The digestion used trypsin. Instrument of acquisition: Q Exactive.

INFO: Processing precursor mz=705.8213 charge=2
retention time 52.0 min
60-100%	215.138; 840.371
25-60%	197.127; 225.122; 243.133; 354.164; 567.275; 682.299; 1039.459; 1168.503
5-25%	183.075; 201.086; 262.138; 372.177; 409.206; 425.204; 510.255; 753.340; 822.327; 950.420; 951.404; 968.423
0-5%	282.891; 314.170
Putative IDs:
1. ELEAQSADGTFDK - 0.99
Molecular formula: C59H91N15O25; Calculated mass: 1409.6311 Da; Mass error: -2.1 ppm; Matched intensity: 90%; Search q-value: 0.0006
Matched peaks: 183.08: int. EA-H2O, 201.09: int. EA, 215.14: a2, 225.12: b2-H2O, 243.13: b2, 262.14: y2, 314.17: int. LEA, 354.16: b3-H2O, 372.18: b3, 409.21: y3, 425.20: b4-H2O, 510.26: y4, 567.28: y5, 682.30: y6, 753.34: y7, 840.37: y8, 950.42: y9-H2O, 951.40: y9-NH3, 968.42: y9, 1039.46: y10, 1168.50: y11